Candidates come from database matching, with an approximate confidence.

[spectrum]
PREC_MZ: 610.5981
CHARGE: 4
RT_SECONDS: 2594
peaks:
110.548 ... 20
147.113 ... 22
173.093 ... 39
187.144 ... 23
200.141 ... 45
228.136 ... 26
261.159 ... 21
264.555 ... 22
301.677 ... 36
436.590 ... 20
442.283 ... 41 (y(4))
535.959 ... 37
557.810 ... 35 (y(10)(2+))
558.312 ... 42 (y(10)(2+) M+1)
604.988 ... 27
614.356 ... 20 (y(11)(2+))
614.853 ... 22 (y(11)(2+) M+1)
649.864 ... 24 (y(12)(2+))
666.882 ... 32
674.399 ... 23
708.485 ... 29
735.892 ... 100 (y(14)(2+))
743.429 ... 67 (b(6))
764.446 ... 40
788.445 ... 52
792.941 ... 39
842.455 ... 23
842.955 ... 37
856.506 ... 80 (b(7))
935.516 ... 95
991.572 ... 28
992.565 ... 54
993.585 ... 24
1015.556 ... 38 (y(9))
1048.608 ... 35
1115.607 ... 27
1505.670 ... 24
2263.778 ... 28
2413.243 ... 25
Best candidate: YRNPVLILGDAIVGQMKEPVAR
Confidence in the match: probable
PTMs: none; Molecular formula: C109H183N31O30S; Precursor error: +6.8 ppm; Share of listed intensity explained: 33%; Bonds covered: 8 of 21; Precursor neutral mass: 2438.363 Da

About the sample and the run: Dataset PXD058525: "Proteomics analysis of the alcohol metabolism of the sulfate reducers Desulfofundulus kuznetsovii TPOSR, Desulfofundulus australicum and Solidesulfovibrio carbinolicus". The sample: material: cells; genotype: wild type; treatment: electron donor: methanol; dose: 20 mM; medium: sulfate basal medium with cobalt and vitamin B12; time: mid-exponential phase. Protein digestion was performed with trypsin. Acquisition: HCD on Orbitrap Exploris 480.